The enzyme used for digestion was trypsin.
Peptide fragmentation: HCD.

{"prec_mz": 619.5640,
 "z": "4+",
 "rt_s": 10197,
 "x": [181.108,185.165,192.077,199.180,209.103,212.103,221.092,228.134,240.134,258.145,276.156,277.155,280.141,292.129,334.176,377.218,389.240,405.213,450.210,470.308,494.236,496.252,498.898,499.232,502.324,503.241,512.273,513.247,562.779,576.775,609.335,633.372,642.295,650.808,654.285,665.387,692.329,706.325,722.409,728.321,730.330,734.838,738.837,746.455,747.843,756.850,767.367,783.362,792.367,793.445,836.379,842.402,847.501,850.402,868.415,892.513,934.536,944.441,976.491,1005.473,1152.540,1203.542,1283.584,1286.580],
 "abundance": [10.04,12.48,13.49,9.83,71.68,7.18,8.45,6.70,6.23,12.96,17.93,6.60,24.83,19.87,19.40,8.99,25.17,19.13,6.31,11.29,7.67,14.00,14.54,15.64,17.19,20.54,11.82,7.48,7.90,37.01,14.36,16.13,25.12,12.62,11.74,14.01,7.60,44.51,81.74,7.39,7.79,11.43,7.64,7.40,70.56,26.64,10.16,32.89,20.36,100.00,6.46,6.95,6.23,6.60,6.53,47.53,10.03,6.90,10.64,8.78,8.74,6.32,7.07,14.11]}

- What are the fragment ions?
  181.108: a2; 209.103: b2; 221.092: int GY; 228.134: int VAG; 258.145: y2-H2O; 276.156: y2; 277.155: int YL; 280.141: b3; 292.129: int AGY; 334.176: int GYL; 389.240: y3; 405.213: int AGYL; 450.210: b5-H2O; 494.236: b10-H2O++; 502.324: y4; 503.241: b10++; 576.775: b11++; 642.295: b12++; 654.285: b7; 665.387: y5; 706.325: b13++; 722.409: y6; 747.843: b14-H2O++; 756.850: b14++; 767.367: b8; 783.362: b15-H2O++; 792.367: b15++; 793.445: y7; 850.402: b9-H2O; 868.415: b9; 892.513: y8; 1005.473: b10; 1152.540: b11; 1283.584: b12

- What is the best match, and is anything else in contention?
  AHASTEGITHFMQTAVAGYLIEK
Confidence: near certain
Also possible: none

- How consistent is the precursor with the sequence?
  The calculated m/z equals 619.5639; accordingly, the error equals +0.2 ppm.